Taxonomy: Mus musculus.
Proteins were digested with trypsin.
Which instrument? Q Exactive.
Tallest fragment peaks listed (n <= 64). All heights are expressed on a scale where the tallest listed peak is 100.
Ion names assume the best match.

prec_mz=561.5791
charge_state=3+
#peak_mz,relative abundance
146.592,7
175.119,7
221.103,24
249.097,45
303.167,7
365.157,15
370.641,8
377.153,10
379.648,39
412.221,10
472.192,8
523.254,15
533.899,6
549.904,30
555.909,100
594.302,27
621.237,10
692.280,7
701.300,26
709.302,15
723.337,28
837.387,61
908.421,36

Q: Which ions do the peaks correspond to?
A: 175.119: y1 +R; 523.254: y4 +NYA; 594.302: y5 +A; 723.337: y6 +E; 837.387: y7 +N; 908.421: y8 +A; 709.302: y12++; 249.097: b2-NH3; 377.153: b3-NH3; 621.237: b5-NH3; 379.648: b6-NH3++; 472.192: b8-NH3++; 555.909: parent-NH3+++

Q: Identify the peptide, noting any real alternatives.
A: QHQEDHANEANYAR
Certainty: confident
Runners-up: none

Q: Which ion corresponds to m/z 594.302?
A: Identity of m/z 594.302: y5 - the last 5 residues (ANYAR), charge 1+.

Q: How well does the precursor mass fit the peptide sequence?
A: We calculate m/z 561.5804, so the error is -2.3 ppm.